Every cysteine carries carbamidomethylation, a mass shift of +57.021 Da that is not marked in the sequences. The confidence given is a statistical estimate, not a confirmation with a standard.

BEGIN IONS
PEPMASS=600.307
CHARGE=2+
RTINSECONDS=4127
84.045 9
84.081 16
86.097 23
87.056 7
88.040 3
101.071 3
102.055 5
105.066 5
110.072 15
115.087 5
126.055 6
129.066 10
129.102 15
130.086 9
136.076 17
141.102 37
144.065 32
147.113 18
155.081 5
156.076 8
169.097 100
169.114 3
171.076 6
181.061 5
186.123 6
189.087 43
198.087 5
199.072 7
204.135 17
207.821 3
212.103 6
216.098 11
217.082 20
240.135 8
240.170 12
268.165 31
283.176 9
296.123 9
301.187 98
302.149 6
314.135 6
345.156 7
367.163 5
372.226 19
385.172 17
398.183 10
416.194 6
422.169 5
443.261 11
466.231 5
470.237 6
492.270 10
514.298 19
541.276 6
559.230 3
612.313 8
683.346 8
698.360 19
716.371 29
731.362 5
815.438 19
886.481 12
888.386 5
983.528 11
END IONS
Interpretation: DTPAVW(+15.99)AAAPGK [90%]
Modifications: oxidation on W6
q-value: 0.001
Source protein: Profilin (PFN1, A0A674GL26)
Protein's organism: Taeniopygia guttata
Fragment matches:
84.081 → immonium K-NH3
88.040 → a1
129.102 → y1-H2O
130.086 → y1-NH3
141.102 → int(PA-CO)
147.113 → y1
155.081 → int(PG)
169.097 → int(PA)
186.123 → y2-H2O
189.087 → a2
199.072 → b2-H2O
204.135 → y2
217.082 → b2
240.135 → int(AAP)
268.165 → int(PAV)
283.176 → y3-H2O
296.123 → b3-H2O
301.187 → y3
302.149 → int(VW(+15.99))
314.135 → b3
345.156 → int(W(+15.99)AA)
367.163 → b4-H2O
372.226 → y4
385.172 → b4
416.194 → int(W(+15.99)AAA)
443.261 → y5
466.231 → b5-H2O
470.237 → int(PAVW(+15.99))
492.270 → y10 2+
514.298 → y6
541.276 → int(PAVW(+15.99)A)
612.313 → int(PAVW(+15.99)AA)
716.371 → y7
815.438 → y8
886.481 → y9
983.528 → y10

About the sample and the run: The sample derives from Taeniopygia guttata. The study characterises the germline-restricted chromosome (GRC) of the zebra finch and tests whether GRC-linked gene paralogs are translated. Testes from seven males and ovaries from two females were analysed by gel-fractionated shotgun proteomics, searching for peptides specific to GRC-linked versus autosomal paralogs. Sample details: run type: fraction series; extract: RIPA buffer protein extract, SDS-PAGE in-gel tryptic digest. Proteins were subjected to digestion with trypsin. These are HCD spectra acquired on Q Exactive.